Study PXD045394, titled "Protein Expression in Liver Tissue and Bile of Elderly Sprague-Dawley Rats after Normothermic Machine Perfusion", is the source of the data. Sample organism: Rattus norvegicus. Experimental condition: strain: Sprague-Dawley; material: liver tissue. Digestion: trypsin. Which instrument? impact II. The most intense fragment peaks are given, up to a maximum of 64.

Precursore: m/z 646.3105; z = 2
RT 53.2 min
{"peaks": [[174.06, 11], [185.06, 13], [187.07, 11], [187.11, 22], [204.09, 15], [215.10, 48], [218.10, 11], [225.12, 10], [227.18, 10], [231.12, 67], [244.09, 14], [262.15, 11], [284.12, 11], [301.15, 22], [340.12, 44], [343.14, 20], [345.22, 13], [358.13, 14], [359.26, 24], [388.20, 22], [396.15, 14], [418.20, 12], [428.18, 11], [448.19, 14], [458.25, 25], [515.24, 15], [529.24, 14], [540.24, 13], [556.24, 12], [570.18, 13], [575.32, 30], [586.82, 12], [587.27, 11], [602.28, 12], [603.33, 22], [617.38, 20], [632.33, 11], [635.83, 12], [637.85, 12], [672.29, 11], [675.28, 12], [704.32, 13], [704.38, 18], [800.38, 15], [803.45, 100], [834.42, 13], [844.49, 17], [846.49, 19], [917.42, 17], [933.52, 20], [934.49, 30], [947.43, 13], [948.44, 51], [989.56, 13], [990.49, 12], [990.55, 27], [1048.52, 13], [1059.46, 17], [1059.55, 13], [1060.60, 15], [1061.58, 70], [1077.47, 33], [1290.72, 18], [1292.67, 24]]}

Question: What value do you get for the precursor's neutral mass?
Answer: By the relation M = (m/z − 1.00728) × 2, M is 1290.606 Da.

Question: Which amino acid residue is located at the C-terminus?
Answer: Lysine, symbol K.

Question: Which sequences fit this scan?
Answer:
- ENNMSLDEIVK (prob. 99%)

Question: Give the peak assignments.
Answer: y7+ 803.45, b3-H2O+ 340.12, y8+ 934.49, y3+ 359.26, y5+ 603.33, b3+ 358.13, y9+ 1048.52

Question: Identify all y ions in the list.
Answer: y3, y5, y7, y8 and y9.

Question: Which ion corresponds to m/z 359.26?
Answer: At m/z 359.26: y3+, corresponding to the last 3 residues (IVK), charge 1+.

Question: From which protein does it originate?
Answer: Carbamoyl-phosphate synthase [ammonia], mitochondrial (Cps1, P07756), residues 859 to 869.

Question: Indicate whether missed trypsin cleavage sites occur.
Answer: The peptide contains none.